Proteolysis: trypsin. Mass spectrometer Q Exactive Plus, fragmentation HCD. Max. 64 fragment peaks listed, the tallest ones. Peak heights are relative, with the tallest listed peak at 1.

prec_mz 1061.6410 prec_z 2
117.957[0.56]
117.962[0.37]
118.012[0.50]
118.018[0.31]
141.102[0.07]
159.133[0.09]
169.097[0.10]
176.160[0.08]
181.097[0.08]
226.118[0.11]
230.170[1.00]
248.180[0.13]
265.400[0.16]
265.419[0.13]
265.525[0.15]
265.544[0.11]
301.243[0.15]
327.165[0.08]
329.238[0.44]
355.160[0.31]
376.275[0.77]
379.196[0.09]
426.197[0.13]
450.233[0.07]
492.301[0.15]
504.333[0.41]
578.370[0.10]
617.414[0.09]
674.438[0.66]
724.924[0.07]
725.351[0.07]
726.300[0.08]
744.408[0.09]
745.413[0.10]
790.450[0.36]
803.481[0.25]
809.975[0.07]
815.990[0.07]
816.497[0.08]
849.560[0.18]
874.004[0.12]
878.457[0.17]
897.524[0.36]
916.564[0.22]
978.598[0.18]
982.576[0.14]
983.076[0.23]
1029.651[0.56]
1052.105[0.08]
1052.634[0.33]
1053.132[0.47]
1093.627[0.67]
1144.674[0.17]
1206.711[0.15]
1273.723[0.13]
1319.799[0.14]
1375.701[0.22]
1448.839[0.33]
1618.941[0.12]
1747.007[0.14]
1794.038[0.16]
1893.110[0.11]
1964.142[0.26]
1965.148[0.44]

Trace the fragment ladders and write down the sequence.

The precursor, m/z 1061.6410 with charge state 2+, has neutral mass 2121.267 Da.

In the y series, reading runs from the C-terminus and begins at water plus a proton (19.018):
y1 376.275: +357.257 = K(+229.16)
y2 504.333: +128.058 = Q
y3 617.414: +113.081 = L/I
y4 674.438: +57.024 = G
y5 803.481: +129.043 = E
y6 916.564: +113.083 = L/I
y7 1029.651: +113.087 = L/I
y8 1144.674: +115.023 = D
y9 1273.723: +129.049 = E
y11 1794.038: +520.315 = a gap, perhaps K(+229.16) + Y
Subtracting the last y ion from MH+: 328.24 = V with the terminal +229.16

b ladder, starting at 1.007 for a proton, read from the N-terminus:
b1 329.238: +328.231 = V with the terminal +229.16
b2 492.301: +163.063 = Y
b3 849.560: +357.259 = K(+229.16)
b4 978.598: +129.038 = E
b5 1093.627: +115.029 = D
b6 1206.711: +113.084 = L/I
b7 1319.799: +113.088 = L/I
b8 1448.839: +129.040 = E
b10 1618.941: +170.102 = a gap, perhaps A + V, or G + L/I
b11 1747.007: +128.066 = Q
Whole peptide (MH+, less water) minus the last b ion: 357.26 = K(+229.16)

(tmt)-VYK(tmt)EDILEGLQK(tmt) matches; calculated mass 2121.265 Da. Note that the steps do not separate L from I.

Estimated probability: 99%
Annotation: tag ion at 230.170, y1 at 376.275, b5 at 1093.627, y4 at 674.438, y7 at 1029.651, precursor-NH3²⁺ at 1053.132, b1 at 329.238, y2 at 504.333, y11²⁺ at 897.524, precursor-H2O²⁺ at 1052.634, b8 at 1448.839, y5 at 803.481, y6 at 916.564, b3 at 849.560, b4 at 978.598, y8 at 1144.674, y11 at 1794.038, a1 at 301.243, b2 at 492.301, b6 at 1206.711, b11 at 1747.007, b7 at 1319.799, y9 at 1273.723, b11²⁺ at 874.004, b10 at 1618.941, y3 at 617.414, y10²⁺ iso1 at 816.497, b10²⁺ at 809.975, b8²⁺ at 724.924, y10²⁺ at 815.990